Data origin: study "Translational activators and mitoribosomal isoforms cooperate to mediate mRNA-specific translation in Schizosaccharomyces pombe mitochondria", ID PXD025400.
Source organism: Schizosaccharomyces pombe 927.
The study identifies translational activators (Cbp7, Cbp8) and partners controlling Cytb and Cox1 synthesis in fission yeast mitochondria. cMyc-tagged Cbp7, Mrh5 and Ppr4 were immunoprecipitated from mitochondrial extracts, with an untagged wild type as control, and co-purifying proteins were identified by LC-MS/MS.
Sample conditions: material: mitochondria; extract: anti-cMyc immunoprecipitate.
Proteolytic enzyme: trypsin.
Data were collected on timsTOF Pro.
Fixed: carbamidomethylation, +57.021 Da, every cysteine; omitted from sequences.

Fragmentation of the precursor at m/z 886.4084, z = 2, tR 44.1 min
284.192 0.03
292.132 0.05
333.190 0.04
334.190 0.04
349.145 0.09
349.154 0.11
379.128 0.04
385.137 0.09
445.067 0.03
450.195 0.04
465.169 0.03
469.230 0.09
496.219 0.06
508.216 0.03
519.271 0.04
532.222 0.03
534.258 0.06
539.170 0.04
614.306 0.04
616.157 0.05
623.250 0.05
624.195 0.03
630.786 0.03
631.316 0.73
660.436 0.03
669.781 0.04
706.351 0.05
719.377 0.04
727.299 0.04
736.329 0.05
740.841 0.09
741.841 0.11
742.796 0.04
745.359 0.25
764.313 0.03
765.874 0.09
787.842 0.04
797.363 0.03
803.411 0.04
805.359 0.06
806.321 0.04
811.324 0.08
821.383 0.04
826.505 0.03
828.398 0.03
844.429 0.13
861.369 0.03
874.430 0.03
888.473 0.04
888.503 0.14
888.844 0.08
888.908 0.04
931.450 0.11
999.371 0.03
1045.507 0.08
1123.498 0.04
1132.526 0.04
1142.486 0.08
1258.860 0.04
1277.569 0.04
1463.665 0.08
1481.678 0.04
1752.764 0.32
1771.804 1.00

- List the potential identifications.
  YQGFGSSNSVNPNSSAR
Assignment confidence: 99%

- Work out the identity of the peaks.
  b2 at 292.13, y3 at 333.19, b3 at 349.15, b4 at 496.22, y5 at 534.26, b6-NH3 at 623.25, y6 at 631.32, b7 at 727.30, y15++ at 740.84, y7 at 745.36, y8 at 844.43, y9 at 931.45, y10 at 1045.51, b11-H2O at 1123.50, y11 at 1132.53, y15-NH3 at 1463.67, prec at 1771.80

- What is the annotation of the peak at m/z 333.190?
  m/z 333.190 is assigned as y3, that is, the last 3 residues (SAR), charge 1+.

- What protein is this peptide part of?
  Uncharacterized protein C622.14 (SPCC622.14, O94601), residues 177 to 193.

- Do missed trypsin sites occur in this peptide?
  None.

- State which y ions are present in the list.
  y3, y5, y6, y7, y8, y9, y10, y11 and y15.